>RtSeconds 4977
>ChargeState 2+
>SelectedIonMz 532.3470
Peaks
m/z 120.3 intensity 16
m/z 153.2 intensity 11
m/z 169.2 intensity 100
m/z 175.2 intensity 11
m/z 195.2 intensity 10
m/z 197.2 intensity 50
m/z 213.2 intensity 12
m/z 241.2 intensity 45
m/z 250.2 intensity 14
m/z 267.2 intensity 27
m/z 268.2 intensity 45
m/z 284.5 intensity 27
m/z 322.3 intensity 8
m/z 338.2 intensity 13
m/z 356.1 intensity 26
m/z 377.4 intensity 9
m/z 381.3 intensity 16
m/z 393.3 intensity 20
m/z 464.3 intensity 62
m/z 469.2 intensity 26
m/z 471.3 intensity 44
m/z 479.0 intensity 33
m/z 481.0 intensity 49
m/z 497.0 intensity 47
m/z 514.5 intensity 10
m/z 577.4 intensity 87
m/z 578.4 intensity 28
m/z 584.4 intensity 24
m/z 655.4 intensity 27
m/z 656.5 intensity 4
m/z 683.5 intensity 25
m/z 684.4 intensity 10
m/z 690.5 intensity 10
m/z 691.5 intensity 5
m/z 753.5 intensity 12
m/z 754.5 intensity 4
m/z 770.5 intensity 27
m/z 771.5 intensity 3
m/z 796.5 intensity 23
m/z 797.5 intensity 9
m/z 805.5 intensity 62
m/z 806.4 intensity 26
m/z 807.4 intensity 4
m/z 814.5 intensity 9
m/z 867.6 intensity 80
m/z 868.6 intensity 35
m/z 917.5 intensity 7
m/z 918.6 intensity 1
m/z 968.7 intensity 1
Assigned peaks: y4 (471.3), y5 (584.4), y6 (683.5), y7 (796.5), y8 (867.6), b2 (197.2), b3 (268.2), b4 (381.3), b7 (690.5), b9 (917.5), b3-H2O (250.2), a2 (169.2), y6+i (684.4), b7+i (691.5), y7+i (797.5), y8+i (868.6), b9+i (918.6)
Putative IDs:
#1 (+26.02)-AVALVLPNLK [0.75]
#2 another sequence or form [0.25]

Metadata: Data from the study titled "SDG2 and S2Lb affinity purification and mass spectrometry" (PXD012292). Sample source (organism): Arabidopsis thaliana. Experimental condition: material: seedlings; time: 10 days old. Protease: trypsin. The mass spectrometer used for acquisition was Orbitrap Fusion. Fragment masses are of low resolution, good to about 0.5 m/z.